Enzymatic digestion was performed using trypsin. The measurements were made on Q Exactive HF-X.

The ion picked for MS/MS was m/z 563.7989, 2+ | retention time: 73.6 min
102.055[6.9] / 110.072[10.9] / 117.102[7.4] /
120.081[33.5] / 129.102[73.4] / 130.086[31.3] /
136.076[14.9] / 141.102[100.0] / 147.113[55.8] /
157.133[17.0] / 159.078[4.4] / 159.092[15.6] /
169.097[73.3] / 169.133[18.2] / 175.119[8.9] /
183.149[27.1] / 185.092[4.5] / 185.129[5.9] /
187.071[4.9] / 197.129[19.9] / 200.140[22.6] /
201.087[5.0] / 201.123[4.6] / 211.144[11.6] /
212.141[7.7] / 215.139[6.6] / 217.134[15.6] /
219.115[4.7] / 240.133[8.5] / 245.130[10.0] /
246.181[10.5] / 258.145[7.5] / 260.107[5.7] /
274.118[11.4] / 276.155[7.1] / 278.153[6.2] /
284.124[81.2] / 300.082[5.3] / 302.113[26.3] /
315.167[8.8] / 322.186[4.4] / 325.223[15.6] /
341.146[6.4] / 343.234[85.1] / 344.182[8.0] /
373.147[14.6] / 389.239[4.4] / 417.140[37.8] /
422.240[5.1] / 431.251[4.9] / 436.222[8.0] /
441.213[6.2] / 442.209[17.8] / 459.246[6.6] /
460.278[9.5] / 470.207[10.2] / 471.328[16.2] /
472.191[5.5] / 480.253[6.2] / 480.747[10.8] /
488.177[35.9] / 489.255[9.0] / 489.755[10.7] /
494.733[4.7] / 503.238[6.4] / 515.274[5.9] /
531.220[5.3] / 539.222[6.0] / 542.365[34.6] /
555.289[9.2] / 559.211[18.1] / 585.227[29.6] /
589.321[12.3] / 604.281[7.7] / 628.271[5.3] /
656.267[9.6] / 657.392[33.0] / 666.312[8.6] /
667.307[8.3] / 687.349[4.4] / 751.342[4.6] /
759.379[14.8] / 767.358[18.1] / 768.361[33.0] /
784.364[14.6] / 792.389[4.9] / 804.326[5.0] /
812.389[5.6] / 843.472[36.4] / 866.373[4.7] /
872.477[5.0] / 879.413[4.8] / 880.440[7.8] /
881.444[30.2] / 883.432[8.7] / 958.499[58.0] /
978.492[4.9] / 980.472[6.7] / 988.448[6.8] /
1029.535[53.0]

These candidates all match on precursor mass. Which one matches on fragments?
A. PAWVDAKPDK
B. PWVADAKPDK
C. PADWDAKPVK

PADWDAKPVK, labeled C.

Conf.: secure
Assigned peaks: 147.11 = y1; 246.18 = y2; 343.23 = y3; 471.33 = y4; 542.37 = y5; 657.39 = y6; 843.47 = y7; 422.24 = y7(2+); 958.50 = y8; 1029.54 = y9; 515.27 = y9(2+); 169.10 = b2; 284.12 = b3; 470.21 = b4; 585.23 = b5; 656.27 = b6; 784.36 = b7; 441.21 = b8(2+); 129.10 = y1-H2O; 130.09 = y1-NH3; 325.22 = y3-H2O; 141.10 = a2; 442.21 = a4; 628.27 = a6; 555.29 = precursor-NH3(2+); 159.08 = AD-CO internal; 169.13 = PV-CO internal; 187.07 = AD internal; 197.13 = PV internal; 200.14 = AK internal; 274.12 = DW-CO internal; 302.11 = DW internal; 315.17 = DAK internal; 373.15 = ADW internal; 417.14 = DWD internal; 488.18 = ADWD internal; 159.09 = immonium W